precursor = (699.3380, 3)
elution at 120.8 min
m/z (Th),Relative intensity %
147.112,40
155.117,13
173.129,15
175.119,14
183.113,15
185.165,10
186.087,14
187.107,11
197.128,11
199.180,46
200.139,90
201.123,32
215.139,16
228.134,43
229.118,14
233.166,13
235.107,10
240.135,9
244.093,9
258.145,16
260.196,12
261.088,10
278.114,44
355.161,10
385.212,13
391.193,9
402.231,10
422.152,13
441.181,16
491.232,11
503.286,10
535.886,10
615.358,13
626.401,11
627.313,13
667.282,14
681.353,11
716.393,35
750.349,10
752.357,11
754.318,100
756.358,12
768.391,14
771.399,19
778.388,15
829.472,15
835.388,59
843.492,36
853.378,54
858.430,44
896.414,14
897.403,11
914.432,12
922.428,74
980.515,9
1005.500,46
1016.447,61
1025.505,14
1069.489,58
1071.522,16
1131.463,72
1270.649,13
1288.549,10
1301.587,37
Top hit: NIQGDVEASLFSGQM(+15.99)NIEK
ID confidence: 99%
Modifications: oxidation on M15
Calculated mass: 2094.9892 Da
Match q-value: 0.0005
Source protein: DUF4097 domain-containing protein (B9G79_08675, A0A1Z3N850)
Residues: 183-201
Measured neutral mass: 2094.992 Da
Order taken from the database: N1-I2, Q3-V6, A8-S9, Q14-M15, N16-E18
Peak assignments: y1 (147.112), a2 (200.139), b2 (228.134), y2-H2O (258.145), y4 (503.286), b6 (627.313), b7 (756.358), y7-CH4SO (771.399), y6 (778.388), y7 (835.388), y8-CH4SO (858.430), b9-H2O (896.414), b9-NH3 (897.403), b9 (914.432), y8 (922.428), y9-CH4SO (1005.500), y9 (1069.489), b13-NH3 (1301.587)

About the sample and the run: Peptides were generated by digestion with trypsin. Fragmentation: HCD.